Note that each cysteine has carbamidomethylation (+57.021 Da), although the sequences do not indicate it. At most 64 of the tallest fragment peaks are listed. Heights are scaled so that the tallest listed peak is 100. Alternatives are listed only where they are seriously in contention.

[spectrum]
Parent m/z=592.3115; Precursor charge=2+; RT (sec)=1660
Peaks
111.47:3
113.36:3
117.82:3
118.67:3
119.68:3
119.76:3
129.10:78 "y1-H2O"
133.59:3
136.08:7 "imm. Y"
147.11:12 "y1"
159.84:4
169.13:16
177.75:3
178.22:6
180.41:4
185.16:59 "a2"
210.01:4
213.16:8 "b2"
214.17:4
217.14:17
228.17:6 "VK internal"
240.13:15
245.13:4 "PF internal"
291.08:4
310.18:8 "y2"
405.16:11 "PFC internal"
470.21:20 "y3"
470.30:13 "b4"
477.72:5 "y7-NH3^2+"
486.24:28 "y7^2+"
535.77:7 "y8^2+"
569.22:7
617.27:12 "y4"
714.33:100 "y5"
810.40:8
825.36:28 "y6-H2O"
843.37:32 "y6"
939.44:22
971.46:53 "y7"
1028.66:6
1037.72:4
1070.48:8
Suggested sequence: LVKEPFCYK (confident)
Modified residues: only the fixed ones; Formula: C56H86N12O14S; Monoisotopic mass: 1182.6107 Da; Backbone bonds with an ion: 8 of 8; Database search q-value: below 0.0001; Protein's organism: Flavobacterium johnsoniae

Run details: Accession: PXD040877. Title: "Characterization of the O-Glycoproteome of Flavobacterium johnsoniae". This sample is of Flavobacterium johnsoniae UW101 origin. Recorded for this sample: strain: UW101; extract: SDS-PAGE gel bands, trypsin digest. The sample was digested using trypsin. The instrument in this experiment was Orbitrap Fusion Lumos.